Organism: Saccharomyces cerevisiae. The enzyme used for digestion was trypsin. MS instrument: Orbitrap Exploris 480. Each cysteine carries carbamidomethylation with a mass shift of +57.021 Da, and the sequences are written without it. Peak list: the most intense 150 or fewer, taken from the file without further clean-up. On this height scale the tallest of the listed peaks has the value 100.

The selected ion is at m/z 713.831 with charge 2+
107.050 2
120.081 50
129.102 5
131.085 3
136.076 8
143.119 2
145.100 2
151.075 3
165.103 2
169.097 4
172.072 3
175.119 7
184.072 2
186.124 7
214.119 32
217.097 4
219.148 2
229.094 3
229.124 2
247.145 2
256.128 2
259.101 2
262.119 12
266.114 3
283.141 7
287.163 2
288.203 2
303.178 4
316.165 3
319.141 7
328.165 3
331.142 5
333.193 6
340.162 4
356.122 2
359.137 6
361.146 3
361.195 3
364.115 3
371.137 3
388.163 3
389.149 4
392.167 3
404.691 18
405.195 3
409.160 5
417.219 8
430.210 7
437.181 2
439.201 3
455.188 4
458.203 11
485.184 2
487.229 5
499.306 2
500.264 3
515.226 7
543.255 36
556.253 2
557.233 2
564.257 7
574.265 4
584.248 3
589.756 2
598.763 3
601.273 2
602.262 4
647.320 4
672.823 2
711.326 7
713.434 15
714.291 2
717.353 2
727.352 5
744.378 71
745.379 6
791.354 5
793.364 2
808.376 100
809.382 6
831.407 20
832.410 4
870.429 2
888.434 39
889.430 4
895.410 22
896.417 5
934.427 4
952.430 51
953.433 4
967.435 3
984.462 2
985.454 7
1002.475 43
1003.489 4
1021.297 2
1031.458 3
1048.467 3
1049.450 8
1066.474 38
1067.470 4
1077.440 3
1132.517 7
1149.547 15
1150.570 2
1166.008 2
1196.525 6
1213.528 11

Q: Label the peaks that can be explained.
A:
y_1: 175.119
y_2: 303.178
y_3: 417.219
y_4: 564.257
y_5: 711.326
y_6: 808.376
y_6++: 404.691
y_7: 895.410
y_8: 952.430
y_9: 1066.474
b_3: 214.119
y_6-CH4SO: 744.378
y_6-NH3: 791.354
y_7-CH4SO: 831.407
y_7-H2O++: 439.201
y_8-CH4SO: 888.434
y_8-H2O: 934.427
y_9-CH4SO: 1002.475
y_9-H2O: 1048.467
y_9-NH3: 1049.450
y_10-CH4SO: 1149.547
y_10-NH3: 1196.525
y_10-NH3++: 598.763
b_5-NH3: 458.203
b_6-NH3: 515.226
b_7-H2O: 601.273
b_7-NH3: 602.262
a_3: 186.124
int. NG: 172.072
int. VF-CO: 219.148
int. VF: 247.145
int. NGS: 259.101
int. FN: 262.119
int. FNG: 319.141
F immonium: 120.081
y_6++ 13C: 405.195
y_6-CH4SO 13C: 745.379
y_6 13C: 809.382
y_7-CH4SO 13C: 832.410
y_8-CH4SO 13C: 889.430
y_7 13C: 896.417
y_8 13C: 953.433
y_9 13C: 1067.470

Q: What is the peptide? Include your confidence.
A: GGVFNGSPFM[+15.9949]NQR
Certainty: 0.99